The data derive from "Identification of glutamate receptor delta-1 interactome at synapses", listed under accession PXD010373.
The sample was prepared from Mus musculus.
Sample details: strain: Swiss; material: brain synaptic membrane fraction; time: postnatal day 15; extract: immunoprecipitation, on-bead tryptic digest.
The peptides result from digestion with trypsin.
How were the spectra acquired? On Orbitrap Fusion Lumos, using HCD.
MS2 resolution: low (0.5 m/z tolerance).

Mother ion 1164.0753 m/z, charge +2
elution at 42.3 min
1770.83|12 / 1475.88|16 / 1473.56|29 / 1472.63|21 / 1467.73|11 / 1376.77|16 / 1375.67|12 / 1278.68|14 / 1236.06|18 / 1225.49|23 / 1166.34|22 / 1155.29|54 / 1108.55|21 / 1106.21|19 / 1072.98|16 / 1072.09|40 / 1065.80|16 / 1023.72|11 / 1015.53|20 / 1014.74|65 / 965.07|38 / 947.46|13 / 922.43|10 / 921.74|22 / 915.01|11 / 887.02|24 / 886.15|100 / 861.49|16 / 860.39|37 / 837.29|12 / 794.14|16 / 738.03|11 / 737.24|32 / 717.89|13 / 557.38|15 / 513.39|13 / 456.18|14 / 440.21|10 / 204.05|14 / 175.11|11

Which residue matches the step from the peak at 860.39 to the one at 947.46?
They sit 87.07 apart, and that matches serine (S) (residue mass 87.03).

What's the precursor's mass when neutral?
2326.136 Da, which is the difference m/z − 1.00728 multiplied by 2.

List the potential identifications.
LADVSAPSGGPPPPHSPYSGPPSR, probability 0.99

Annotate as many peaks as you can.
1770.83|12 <y18> / 1475.88|16 <n/a> / 1473.56|29 <n/a> / 1472.63|21 <y14> / 1467.73|11 <b16> / 1376.77|16 <n/a> / 1375.67|12 <y13> / 1278.68|14 <y12> / 1236.06|18 <n/a> / 1225.49|23 <b14-H2O> / 1166.34|22 <n/a> / 1155.29|54 <precursor-H2O^2> / 1108.55|21 <n/a> / 1106.21|19 <n/a> / 1072.98|16 <n/a> / 1072.09|40 <y22^2> / 1065.80|16 <n/a> / 1023.72|11 <n/a> / 1015.53|20 <n/a> / 1014.74|65 <y21^2> / 965.07|38 <y20^2> / 947.46|13 <y9> / 922.43|10 <n/a> / 921.74|22 <y19^2> / 915.01|11 <n/a> / 887.02|24 <n/a> / 886.15|100 <y18^2> / 861.49|16 <y8 iso1> / 860.39|37 <y8> / 837.29|12 <b10-H2O or y17^2> / 794.14|16 <y16^2> / 738.03|11 <n/a> / 737.24|32 <y14^2> / 717.89|13 <n/a> / 557.38|15 <b6> / 513.39|13 <y5> / 456.18|14 <y4> / 440.21|10 <n/a> / 204.05|14 <n/a> / 175.11|11 <y1>

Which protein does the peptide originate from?
SRC kinase signaling inhibitor 1 (Srcin1, Q9QWI6), residues 544 to 567.

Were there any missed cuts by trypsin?
No missed sites.

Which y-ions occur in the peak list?
y1, y4, y5, y8, y9, y12, y13, y14, y16, y18, y19, y20, y21 and y22.

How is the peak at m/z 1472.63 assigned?
m/z 1472.63 is y14: the last 14 residues (PPPPHSPYSGPPSR), charge 1+.